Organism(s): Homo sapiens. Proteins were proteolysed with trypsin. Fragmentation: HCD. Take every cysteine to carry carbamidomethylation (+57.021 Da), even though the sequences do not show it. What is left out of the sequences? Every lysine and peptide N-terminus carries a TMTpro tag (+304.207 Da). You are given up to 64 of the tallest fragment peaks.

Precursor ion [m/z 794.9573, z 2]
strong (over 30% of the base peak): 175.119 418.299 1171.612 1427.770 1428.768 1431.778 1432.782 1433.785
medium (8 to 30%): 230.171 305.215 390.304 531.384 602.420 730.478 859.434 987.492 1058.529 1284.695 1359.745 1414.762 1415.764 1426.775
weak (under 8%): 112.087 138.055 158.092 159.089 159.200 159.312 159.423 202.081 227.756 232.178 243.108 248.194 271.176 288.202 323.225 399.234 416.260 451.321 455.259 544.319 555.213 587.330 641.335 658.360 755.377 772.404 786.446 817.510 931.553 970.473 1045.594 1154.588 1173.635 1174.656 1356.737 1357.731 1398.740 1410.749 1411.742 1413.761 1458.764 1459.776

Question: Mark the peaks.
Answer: y1 (175.119), y2 (288.202), y3 (416.260), y4 (544.319), y5 (658.360), y6 (772.404), y7 (859.434), y8 (987.492), y9 (1058.529), y10 (1171.612), b1 (418.299), b2 (531.384), b3 (602.420), b4 (730.478), b5 (817.510), b6 (931.553), b7 (1045.594), b8 (1173.635), y1-17 (158.092), y2-17 (271.176), y3-17 (399.234), y5-17 (641.335), y6-17 (755.377), y8-17 (970.473), y10-17 (1154.588), b9-17 (1284.695), a1 (390.304), p-17^2 (786.446), immonium R-17 (112.087), whole tag (305.215)

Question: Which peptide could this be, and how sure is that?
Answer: ILAQSNNQQLR
How sure: very strong, 99%

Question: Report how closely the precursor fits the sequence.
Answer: The calculated m/z is 794.9581, so the error is -1.1 ppm.

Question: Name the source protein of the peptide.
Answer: Nuclear receptor coactivator 6 (NCOA6, Q14686), residues 110 to 120.

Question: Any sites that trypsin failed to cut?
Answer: None present.